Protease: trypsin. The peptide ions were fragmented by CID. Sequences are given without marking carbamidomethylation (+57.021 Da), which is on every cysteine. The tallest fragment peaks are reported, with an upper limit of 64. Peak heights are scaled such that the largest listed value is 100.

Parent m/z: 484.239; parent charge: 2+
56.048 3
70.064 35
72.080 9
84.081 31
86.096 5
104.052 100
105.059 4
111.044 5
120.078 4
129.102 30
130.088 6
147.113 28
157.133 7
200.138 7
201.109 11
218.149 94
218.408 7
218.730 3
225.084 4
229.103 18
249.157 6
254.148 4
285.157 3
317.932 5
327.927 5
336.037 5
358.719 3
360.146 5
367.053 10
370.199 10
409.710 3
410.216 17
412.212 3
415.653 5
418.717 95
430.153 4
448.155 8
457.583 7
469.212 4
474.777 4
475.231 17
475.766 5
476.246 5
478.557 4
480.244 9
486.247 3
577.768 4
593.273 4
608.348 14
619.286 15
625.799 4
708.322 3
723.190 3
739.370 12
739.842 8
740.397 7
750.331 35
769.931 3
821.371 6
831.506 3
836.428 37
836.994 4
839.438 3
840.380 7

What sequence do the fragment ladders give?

The precursor at m/z 484.239, charge 2+, has a neutral mass of 966.463 Da.

Reading the y ions from the C-terminus, with water plus a proton (19.018) as the start:
y1 147.113: +128.095 = K
y2 218.149: +71.036 = A
y4 480.244: +262.095 = perhaps D + F, or M + M (order unknown)
y5 608.348: +128.104 = K
y6 739.370: +131.022 = M
y7 836.428: +97.058 = P
Last y -> MH+ (whole peptide): 131.04 = M

From the N-terminus, the b series, with one proton (1.007) as its origin:
b2 229.103: +228.096 = perhaps D + L/I, or E + V, or M + P, or N + N (order unknown)
b3 360.146: +131.043 = M
b(n) 750.331: +390.185 = a gap, left open
b(n) 821.371: +71.040 = A
How far from the last b ion to MH+ minus water? 128.09 = K

These singly charged ions give only part of the sequence: MPMK<262.095>AK.

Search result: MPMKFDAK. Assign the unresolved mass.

FD weighs 262.095, for the gap of 262.095.
Total: 966.467 Da calculated, 966.463 Da from the precursor.

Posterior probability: 0.99
Annotated peaks: {"y1+": 147.113, "y2+": 218.149, "y4+": 480.244, "y5+": 608.348, "y6+": 739.370, "y6++": 370.199, "y7+": 836.428, "y7++": 418.717, "b2+": 229.103, "b3+": 360.146, "b6+": 750.331, "b7+": 821.371, "y1-H2O+": 129.102, "y1-NH3+": 130.088, "y2-H2O+": 200.138, "y7-H2O++": 409.710, "a2+": 201.109, "p-H2O++": 475.231, "int PMKFD": 619.286, "immonium P": 70.064, "immonium K-NH3": 84.081, "immonium M": 104.052, "immonium F": 120.078}